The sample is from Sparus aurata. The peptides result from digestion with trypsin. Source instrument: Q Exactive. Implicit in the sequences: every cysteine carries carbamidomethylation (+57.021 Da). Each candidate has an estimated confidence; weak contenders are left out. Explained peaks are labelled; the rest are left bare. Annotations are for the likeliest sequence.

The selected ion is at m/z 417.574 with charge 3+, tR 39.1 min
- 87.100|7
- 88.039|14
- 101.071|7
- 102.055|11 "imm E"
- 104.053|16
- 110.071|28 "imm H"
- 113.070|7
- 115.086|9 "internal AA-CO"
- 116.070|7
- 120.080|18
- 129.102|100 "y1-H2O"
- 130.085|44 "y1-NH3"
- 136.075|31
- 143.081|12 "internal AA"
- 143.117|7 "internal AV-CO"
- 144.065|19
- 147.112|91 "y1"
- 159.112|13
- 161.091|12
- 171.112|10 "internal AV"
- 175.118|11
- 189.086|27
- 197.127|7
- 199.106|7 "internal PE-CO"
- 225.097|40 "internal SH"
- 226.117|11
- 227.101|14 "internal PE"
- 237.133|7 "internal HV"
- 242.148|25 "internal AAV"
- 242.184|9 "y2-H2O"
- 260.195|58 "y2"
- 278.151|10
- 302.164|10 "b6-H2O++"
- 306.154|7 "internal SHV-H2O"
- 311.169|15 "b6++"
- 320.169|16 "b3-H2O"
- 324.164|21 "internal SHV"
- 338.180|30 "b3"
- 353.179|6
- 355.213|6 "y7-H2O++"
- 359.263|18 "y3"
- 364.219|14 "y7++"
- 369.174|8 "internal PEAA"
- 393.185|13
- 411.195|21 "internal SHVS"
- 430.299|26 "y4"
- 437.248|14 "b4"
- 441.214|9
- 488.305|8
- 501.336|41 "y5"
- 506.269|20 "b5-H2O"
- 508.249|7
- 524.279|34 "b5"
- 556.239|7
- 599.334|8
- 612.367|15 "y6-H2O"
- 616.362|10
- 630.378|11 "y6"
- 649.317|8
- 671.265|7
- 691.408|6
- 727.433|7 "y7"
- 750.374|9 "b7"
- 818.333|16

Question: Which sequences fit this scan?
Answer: ISHVSPEAAVLK
Match confidence: 0.99

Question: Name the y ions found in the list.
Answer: y1, y2, y3, y4, y5, y6 and y7.

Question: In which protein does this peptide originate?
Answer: Homer scaffold protein 2 (HOMER2, A0A671Y710), residues 164 to 175.